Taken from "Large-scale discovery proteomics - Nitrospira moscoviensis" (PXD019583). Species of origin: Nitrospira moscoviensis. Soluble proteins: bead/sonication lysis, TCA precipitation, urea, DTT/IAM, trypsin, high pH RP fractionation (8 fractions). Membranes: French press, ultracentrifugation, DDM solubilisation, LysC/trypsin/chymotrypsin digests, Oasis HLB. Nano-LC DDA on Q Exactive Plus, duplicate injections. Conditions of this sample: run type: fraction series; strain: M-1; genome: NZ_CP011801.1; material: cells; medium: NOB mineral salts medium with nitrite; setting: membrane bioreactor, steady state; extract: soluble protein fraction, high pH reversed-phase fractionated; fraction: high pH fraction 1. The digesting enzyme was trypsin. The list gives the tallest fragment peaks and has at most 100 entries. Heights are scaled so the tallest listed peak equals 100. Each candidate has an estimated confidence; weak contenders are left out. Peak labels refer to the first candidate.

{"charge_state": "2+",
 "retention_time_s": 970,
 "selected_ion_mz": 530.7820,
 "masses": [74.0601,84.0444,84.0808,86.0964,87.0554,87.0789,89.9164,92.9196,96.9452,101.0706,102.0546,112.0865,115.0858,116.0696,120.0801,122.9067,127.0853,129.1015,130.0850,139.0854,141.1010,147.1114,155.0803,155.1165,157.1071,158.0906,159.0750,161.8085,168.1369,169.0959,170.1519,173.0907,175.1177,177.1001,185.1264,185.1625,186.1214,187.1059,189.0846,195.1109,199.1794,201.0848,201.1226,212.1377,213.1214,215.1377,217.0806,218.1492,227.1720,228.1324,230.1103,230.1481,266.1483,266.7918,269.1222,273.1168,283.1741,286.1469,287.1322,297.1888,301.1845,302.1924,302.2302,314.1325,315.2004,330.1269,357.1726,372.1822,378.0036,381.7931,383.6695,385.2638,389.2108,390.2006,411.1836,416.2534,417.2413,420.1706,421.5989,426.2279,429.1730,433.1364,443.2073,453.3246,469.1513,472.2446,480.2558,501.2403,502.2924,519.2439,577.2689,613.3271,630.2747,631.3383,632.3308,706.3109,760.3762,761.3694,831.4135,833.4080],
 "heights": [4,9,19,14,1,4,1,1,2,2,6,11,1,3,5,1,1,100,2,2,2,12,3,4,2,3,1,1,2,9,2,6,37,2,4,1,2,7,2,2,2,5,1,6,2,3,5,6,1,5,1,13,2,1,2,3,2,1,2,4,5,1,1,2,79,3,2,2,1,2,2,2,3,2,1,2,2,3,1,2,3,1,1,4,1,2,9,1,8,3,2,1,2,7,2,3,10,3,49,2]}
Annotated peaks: 74.0601 = a1 | 84.0444 = imm(E-H2O) | 84.0808 = imm(K-NH3) | 86.0964 = imm(L/I) | 102.0546 = imm(E) | 112.0865 = imm(R-NH3) | 157.1071 = y1-H2O | 158.0906 = y1-NH3 | 175.1177 = y1 | 212.1377 = b2-H2O | 213.1214 = b2-NH3 | 230.1481 = b2 | 273.1168 = y2-NH3 | 283.1741 = b3-H2O | 301.1845 = b3 | 330.1269 = internal AEE | 372.1822 = y3-NH3 | 389.2108 = y3 | 443.2073 = internal AEEL | 480.2558 = y8(2+) | 502.2924 = y4 | 613.3271 = y5-H2O | 631.3383 = y5 | 760.3762 = y6 | 831.4135 = y7
Plausible peptides:
1) TKAEELVDR, 99%
Elemental formula: C44H77N13O17
Mass error: -6.2 ppm
Bond coverage: 7 of 8
Species: Nitrospira moscoviensis
Observed mass: 1059.549 Da
Order taken from the database: V7-D8